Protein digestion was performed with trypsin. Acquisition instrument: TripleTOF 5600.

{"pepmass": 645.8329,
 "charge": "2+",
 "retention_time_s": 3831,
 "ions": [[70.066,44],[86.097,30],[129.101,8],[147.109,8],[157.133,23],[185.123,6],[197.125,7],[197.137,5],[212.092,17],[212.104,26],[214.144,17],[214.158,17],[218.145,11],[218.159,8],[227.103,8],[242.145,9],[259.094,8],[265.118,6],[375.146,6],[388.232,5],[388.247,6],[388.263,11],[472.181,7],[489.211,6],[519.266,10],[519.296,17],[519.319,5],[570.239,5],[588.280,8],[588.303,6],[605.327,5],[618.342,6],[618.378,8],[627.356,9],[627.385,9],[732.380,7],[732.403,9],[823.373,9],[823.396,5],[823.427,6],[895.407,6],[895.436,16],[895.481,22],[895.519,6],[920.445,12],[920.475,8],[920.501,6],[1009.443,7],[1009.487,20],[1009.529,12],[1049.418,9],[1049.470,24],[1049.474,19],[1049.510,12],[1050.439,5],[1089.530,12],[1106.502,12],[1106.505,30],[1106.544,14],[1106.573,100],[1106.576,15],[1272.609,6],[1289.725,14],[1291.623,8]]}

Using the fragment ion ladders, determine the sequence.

Precursor m/z 645.8329 at 2+ works out to 1289.651 Da neutral mass.

y ions: C-terminus first, starting mass water plus a proton (19.018):
y1 147.109: +128.091 = K
y2 218.145: +71.036 = A
y4 388.263: +170.118 = perhaps A + V, or G + L/I (order unknown)
y5 519.296: +131.033 = M
y6 618.378: +99.082 = V
y7 732.403: +114.025 = N
y8 895.481: +163.078 = Y
y9 1009.529: +114.048 = N
y10 1106.573: +97.044 = P
Subtract the last y ion from the whole peptide (MH+): 184.09 = perhaps P + S (order unknown)

Putting the steps together: [184.09]PNYNVM[170.118]AK. This is not a full sequence.

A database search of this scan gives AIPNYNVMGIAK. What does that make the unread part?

AI accounts for the 184.09 gap (calc. 184.121).
GI accounts for the 170.118 gap (calc. 170.106).
Total: 1289.680 Da calculated, 1289.651 Da from the precursor.

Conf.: 0.99
Assigned peaks: 70.07 = Imm-P | 86.10 = Imm-L/I | 129.10 = y1-H2O | 147.11 = y1 | 157.13 = a2 | 185.12 = b2 | 218.15 = y2 | 388.26 = y4 | 489.21 = int PNYN | 519.30 = y5 | 588.28 = int PNYNV | 618.38 = y6 | 732.40 = y7 | 895.48 = y8 | 1009.53 = y9 | 1089.53 = y10-NH3 | 1106.57 = y10